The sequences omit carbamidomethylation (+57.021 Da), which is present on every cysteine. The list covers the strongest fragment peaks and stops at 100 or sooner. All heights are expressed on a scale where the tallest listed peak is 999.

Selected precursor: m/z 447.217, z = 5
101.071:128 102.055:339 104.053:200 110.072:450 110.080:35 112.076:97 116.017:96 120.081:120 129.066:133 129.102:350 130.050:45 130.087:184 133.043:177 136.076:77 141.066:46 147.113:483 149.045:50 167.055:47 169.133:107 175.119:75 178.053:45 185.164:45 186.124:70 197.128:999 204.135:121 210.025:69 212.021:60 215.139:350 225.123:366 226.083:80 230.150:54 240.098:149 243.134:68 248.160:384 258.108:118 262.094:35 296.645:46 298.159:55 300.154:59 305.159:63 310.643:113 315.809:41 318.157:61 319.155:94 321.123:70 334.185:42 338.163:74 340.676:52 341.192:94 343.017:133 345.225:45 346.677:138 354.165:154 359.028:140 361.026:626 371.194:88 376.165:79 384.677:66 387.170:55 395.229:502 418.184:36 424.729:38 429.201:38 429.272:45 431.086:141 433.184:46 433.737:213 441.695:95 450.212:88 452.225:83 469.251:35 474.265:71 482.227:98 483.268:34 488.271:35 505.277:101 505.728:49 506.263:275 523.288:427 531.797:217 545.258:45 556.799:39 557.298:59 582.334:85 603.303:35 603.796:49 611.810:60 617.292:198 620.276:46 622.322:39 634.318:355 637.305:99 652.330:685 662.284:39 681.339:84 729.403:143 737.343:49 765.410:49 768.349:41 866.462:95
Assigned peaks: imm. Q at 101.071; imm. M at 104.053; imm. H at 110.072; imm. F at 120.081; y1-18 at 129.102; y1-17 at 130.087; imm. C(cam) at 133.043; y1 at 147.113; y2-18 at 186.124; y2 at 204.135; b6-17^2+ at 310.643; b6^2+ at 319.155; internal-PVH at 334.185; y3 at 341.192; b7-17^2+ at 376.165; b7^2+ at 384.677; b8-17^2+ at 433.184; y7^2+ at 433.737; b8^2+ at 441.695; b4 at 452.225; y4 at 469.251; y8^2+ at 483.268; b9^2+ at 505.728; y9-17^2+ at 523.288; y9^2+ at 531.797; y5 at 582.334; y10-17^2+ at 603.303; y10^2+ at 611.810; b6-17 at 620.276; b6 at 637.305; y6 at 729.403; b7 at 768.349; y7 at 866.462
Ranked matches:
1) HKADNAMNQCPVHFIQHGK	almost certain, 99%
Modifications: only the fixed ones; Formula: C95H146N32O27S2; Calculated monoisotopic mass: 2231.0477 Da; Precursor neutral mass: 2231.049 Da; Stretches of unproven order: H1-D4, N5-A6

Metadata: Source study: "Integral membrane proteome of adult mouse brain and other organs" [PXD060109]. Sample source (organism): Mus musculus. Digest: trypsin.